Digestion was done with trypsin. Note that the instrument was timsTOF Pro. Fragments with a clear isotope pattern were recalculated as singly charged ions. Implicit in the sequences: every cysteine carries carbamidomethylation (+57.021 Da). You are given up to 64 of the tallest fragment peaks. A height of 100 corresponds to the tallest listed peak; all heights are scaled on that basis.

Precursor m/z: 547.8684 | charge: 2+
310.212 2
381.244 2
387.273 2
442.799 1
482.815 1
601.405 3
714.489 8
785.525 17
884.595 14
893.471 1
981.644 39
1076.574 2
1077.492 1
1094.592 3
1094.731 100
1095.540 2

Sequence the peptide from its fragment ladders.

The precursor at m/z 547.8684 with charge 2+ has a neutral mass of 1093.722 Da.

Take water plus a proton (19.018) as the start and read the y series from the C-terminus:
y 387.273: +368.255 = an open gap
y 601.405: +214.132 = a gap that could be L/I + T
y 714.489: +113.084 = L/I
y 785.525: +71.036 = A
y 884.595: +99.070 = V
y 981.644: +97.049 = P
Going from the last y ion to the whole peptide (MH+): 113.09 = L/I

These steps get as far as LPVAL<214.132><368.255>, leaving the gaps open. I and L are not distinguished.

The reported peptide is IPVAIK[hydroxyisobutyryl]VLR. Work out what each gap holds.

Gap 214.132 -> K[hydroxyisobutyryl] (214.132)
Gap 368.255 -> VLR (368.254)
Its calculated mass is 1093.722 Da, and the precursor gives 1093.722.

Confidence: 0.90
Marked peaks: y3 at 387.27, y4 at 601.41, y5 at 714.49, y6 at 785.53, y7 at 884.60, y7^2 at 442.80, y8 at 981.64, b3 at 310.21, y8-NH3^2 at 482.82, parent at 1094.73